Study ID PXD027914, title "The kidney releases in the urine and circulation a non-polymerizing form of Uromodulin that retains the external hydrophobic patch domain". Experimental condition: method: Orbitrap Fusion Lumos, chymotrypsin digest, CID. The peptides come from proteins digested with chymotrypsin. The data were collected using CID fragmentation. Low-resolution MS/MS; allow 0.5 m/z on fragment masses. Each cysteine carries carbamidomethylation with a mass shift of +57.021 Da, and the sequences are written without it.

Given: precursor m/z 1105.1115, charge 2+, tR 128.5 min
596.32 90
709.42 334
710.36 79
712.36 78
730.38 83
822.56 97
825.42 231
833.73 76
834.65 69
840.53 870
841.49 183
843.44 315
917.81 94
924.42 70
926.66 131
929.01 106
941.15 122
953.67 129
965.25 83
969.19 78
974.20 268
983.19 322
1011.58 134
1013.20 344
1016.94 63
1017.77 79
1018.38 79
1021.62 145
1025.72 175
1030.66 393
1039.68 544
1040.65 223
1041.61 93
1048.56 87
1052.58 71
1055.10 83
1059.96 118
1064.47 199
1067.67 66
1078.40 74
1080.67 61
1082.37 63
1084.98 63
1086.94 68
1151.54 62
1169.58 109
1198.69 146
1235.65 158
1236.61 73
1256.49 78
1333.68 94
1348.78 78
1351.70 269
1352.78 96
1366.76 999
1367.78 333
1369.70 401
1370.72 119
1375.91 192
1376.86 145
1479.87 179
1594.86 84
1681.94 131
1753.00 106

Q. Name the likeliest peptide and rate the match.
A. SAGLQASDLPASASLPAKADLLL - high

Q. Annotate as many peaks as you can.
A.
| m/z | ion |
|---|---|
| 712.36 | b8-H2O |
| 730.38 | b8 |
| 822.56 | y8-H2O |
| 825.42 | b9-H2O |
| 840.53 | y8 |
| 843.44 | b9 |
| 926.66 | b20^2 |
| 941.15 | y19^2 |
| 953.67 | y9 |
| 983.19 | b21^2 |
| 1011.58 | b11 |
| 1039.68 | b22^2 |
| 1040.65 | y10 |
| 1041.61 | y10 iso1 |
| 1052.58 | y22-H2O^2 |
| 1080.67 | b12-H2O |
| 1151.54 | b13-H2O |
| 1169.58 | b13 |
| 1198.69 | y12 |
| 1256.49 | b14 |
| 1348.78 | y14-H2O |
| 1351.70 | b15-H2O |
| 1352.78 | b15-H2O iso1 |
| 1366.76 | y14 |
| 1367.78 | y14 iso1 |
| 1369.70 | b15 |
| 1370.72 | b15 iso1 |
| 1479.87 | y15 |
| 1594.86 | y16 |
| 1681.94 | y17 |
| 1753.00 | y18 |

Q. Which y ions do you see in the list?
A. y8, y9, y10, y12, y14, y15, y16, y17, y18 and y19.

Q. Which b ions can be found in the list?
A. b8, b9, b11, b13, b14, b15, b20, b21 and b22.

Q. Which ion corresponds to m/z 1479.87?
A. Assignment for m/z 1479.87: y15, i.e. the last 15 residues (LPASASLPAKADLLL), charge 1+.

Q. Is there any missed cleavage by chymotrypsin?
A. It contains 3, located after L4, L21 and L22.